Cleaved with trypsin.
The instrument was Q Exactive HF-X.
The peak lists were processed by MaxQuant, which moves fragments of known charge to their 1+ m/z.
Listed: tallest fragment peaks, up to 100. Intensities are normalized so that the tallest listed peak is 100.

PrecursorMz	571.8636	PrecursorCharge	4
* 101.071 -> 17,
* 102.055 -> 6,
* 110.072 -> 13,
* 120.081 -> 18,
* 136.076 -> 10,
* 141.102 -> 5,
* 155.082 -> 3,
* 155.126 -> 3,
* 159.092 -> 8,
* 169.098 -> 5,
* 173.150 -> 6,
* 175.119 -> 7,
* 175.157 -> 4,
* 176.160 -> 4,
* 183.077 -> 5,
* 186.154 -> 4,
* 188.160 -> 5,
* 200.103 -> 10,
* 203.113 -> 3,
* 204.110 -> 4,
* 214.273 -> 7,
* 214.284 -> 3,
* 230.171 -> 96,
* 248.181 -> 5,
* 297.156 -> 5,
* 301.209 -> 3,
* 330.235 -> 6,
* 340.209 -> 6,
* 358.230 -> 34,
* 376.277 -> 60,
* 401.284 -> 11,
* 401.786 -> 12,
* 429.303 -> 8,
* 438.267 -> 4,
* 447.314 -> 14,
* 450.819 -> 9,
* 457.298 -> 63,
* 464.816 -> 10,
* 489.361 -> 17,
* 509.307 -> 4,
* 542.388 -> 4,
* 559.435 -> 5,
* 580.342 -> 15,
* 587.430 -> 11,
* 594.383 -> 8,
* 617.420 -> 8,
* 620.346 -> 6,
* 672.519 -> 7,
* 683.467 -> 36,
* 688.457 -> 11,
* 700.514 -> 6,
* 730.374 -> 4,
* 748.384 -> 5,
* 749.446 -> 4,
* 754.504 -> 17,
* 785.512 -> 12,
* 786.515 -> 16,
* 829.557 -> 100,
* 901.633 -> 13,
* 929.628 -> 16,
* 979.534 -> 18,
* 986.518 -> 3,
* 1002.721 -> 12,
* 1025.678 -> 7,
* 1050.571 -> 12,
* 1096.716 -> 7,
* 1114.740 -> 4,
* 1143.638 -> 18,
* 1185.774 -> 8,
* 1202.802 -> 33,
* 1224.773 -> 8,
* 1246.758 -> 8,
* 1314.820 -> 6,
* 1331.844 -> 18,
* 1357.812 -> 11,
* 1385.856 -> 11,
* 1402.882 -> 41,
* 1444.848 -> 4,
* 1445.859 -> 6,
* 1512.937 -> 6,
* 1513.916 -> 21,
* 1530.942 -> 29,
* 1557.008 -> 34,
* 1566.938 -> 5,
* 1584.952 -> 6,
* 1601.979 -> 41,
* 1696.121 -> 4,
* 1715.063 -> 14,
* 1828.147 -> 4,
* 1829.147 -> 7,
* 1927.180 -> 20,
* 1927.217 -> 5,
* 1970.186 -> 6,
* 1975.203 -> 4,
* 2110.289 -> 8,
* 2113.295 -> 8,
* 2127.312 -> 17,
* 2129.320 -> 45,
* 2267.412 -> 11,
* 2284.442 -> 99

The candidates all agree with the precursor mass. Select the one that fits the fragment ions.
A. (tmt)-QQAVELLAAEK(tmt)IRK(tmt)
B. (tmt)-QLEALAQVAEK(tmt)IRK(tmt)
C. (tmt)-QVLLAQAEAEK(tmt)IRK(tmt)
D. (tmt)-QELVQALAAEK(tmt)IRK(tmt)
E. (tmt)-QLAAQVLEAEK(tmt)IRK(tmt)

Selected: C, (tmt)-QVLLAQAEAEK(tmt)IRK(tmt). Compare the matched b and y ions: 5 for A, 5 for B, 14 for C, 5 for D and 6 for E.

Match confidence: 98%
What each peak is: 376.277 [y1], 1002.721 [y4], 1202.802 [y6], 1331.844 [y7], 1402.882 [y8], 1530.942 [y9], 1601.979 [y10], 1715.063 [y11], 1828.147 [y12], 1927.217 [y13], 358.230 [b1], 457.298 [b2], 683.467 [b4], 754.504 [b5], 1114.740 [y5-NH3], 1185.774 [y6-NH3], 1314.820 [y7-NH3], 1385.856 [y8-NH3], 1512.937 [y9-H2O], 1513.916 [y9-NH3], 1584.952 [y10-NH3], 330.235 [a1], 429.303 [a2], 542.388 [a3], 2284.442 [precursor], 101.071 [imm(Q)], 102.055 [imm(E)], 230.171 [intact tag], 1829.147 [y12+i]